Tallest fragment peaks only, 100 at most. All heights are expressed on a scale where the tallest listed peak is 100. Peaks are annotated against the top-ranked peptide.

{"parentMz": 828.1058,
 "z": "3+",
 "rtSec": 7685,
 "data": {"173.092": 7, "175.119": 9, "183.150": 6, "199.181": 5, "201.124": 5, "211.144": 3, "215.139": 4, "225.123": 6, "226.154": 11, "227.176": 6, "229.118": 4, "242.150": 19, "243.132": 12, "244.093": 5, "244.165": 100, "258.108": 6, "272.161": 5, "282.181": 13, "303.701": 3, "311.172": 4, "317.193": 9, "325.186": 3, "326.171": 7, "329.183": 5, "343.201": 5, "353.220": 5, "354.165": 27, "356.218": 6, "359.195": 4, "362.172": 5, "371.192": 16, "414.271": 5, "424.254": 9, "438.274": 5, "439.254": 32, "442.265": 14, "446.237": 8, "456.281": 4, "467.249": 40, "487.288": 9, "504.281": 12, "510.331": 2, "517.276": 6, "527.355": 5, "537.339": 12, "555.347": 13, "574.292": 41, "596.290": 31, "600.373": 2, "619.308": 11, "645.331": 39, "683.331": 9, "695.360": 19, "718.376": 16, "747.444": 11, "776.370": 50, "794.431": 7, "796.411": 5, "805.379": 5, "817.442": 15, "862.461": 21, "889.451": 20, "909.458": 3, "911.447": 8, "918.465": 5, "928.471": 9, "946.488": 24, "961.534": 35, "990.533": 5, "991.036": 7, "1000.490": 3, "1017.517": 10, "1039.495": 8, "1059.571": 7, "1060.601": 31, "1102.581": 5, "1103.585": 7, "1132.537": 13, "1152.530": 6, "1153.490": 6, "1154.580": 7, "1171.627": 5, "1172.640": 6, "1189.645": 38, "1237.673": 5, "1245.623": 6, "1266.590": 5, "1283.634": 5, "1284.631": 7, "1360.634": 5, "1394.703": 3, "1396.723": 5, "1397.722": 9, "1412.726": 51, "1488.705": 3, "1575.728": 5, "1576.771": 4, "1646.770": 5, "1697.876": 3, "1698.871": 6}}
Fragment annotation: b2 = 173.09, y1 = 175.12, internal GAD = 244.09, a3 = 244.17, internal GAE = 258.11, b3 = 272.16, internal PIA = 282.18, b4-18 = 311.17, y3 = 317.19, b4 = 329.18, internal PIAA = 353.22, a5 = 414.27, b5-18 = 424.25, b5 = 442.27, y4 = 446.24, y5 = 517.28, a6 = 527.36, b6-18 = 537.34, b6 = 555.35, y6 = 574.29, y7 = 645.33, y8 = 776.37, y9 = 889.45, y10-17 = 1000.49, y10 = 1017.52, y11 = 1132.54, b14 = 1237.67, y12 = 1245.62, y13 = 1360.63, y15 = 1488.71, y16 = 1575.73, y17 = 1646.77
Peptide: TAVGLLPIAASGADLDQLMAGAEAAR, probability 0.99
Chemical formula: C106H180N30O36S; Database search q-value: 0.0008; Protein: Glucose-6-phosphate isomerase (pgi, Q9X670); Protein's organism: Streptococcus mutans; Order not shown by the fragments: T1-A2, P7-A9, G12-A13

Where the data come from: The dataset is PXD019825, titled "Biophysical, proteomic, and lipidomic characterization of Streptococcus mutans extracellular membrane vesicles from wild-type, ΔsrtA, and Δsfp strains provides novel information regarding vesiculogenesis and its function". Species of origin: Streptococcus mutans serotype C. Recorded for this sample: material: cytoplasmic membrane; medium: Terleckyj defined medium; genotype: srtA deletion. Proteolysis was carried out with trypsin. Data were collected on Q Exactive HF.